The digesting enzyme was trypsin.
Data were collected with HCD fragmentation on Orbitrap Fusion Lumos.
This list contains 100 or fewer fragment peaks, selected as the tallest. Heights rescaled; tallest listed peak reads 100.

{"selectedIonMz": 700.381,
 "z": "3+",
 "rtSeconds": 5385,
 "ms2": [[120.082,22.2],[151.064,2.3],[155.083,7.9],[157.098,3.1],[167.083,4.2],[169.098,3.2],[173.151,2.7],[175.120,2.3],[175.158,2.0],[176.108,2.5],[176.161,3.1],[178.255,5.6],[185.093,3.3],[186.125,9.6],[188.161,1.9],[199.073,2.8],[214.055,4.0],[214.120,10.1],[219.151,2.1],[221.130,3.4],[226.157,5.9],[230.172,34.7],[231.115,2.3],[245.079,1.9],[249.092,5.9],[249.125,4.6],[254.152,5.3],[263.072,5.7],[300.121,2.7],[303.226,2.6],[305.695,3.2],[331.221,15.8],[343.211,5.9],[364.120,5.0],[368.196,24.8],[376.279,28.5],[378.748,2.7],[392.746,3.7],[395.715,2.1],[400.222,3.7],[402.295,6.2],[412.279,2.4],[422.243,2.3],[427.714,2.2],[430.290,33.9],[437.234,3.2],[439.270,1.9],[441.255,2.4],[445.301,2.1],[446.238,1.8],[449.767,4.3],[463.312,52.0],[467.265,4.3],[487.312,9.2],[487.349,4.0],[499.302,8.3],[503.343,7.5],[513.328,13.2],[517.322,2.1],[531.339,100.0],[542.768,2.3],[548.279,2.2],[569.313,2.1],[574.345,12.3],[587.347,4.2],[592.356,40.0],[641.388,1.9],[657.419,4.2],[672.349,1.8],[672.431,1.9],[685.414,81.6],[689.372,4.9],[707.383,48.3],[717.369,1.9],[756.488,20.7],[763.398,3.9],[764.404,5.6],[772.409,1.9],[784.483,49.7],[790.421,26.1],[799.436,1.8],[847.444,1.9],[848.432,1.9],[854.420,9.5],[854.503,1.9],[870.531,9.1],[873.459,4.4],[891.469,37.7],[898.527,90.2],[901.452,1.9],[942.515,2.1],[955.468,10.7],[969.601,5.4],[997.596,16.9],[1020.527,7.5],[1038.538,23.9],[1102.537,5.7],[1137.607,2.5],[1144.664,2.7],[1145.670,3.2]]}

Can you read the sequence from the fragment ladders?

For the precursor at m/z 700.381 in charge state 3+, the neutral mass is 2098.121 Da.

We read the y series from the C-terminus, starting from water plus a proton (19.018):
y1 376.279: +357.261 = K(+229.16)
y2 463.312: +87.033 = S
y3 592.356: +129.044 = E
y4 707.383: +115.027 = D
y5 854.420: +147.037 = M(+15.99)
y6 955.468: +101.048 = T
y7 1102.537: +147.069 = F
Spacing between the final y ion and MH+: 996.59 = an open gap

b series, N-terminal residue first, counted from a proton (1.007):
b1 331.221: +330.214 = T with the terminal +229.16
b2 430.290: +99.069 = V
b3 531.339: +101.049 = T
b5 685.414: +154.075 = a gap that could be G + P
b6 784.483: +99.069 = V
b7 898.527: +114.044 = N
b8 997.596: +99.069 = V
b9 1144.664: +147.068 = F

The steps fix [TMT6plex]-TVT[154.075 Da]VNVFTM[Oxidation]DESK[TMT6plex], where a mass stands for residues that they leave open.

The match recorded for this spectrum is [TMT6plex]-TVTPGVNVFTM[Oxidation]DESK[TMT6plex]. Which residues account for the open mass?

PG accounts for the 154.075 gap (calc. 154.074).
Its calculated mass is 2098.102 Da, and the precursor gives 2098.121.

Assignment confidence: 99%
Matched peaks:
531.339,b3
898.527,b7
685.414,b5
463.312,y2
784.483,b6
707.383,y4
592.356,y3
891.469,y6-CH4SO
230.172,whole tag
430.290,b2
376.279,y1
790.421,y5-CH4SO
368.196,int(PGVN)
1038.538,y7-CH4SO
120.082,imm. F
756.488,a6
997.596,b8
331.221,b1
513.328,b3-H2O
574.345,y3-H2O
955.468,y6
214.120,int(VN)
186.125,int(VN-CO)
854.420,y5
870.531,a7
155.083,int(PG)
503.343,a3
402.295,a2
249.092,int(TM[Oxidation])
1102.537,y7
263.072,int(M[Oxidation]D)
969.601,a8
254.152,int(PGV)
364.120,int(TM[Oxidation]D)
689.372,y4-H2O
249.125,int(FT)
467.265,int(PGVNV)
657.419,a5
221.130,int(FT-CO)
1145.670,b9 13C
157.098,int(GV)
1144.664,b9
303.226,a1
1137.607,y8-CH4SO
412.279,b2-H2O
542.768,y7-H2O^2
231.115,int(FT-H2O)
427.714,y5^2
395.715,y5-CH4SO^2
445.301,y2-H2O
245.079,int(DE)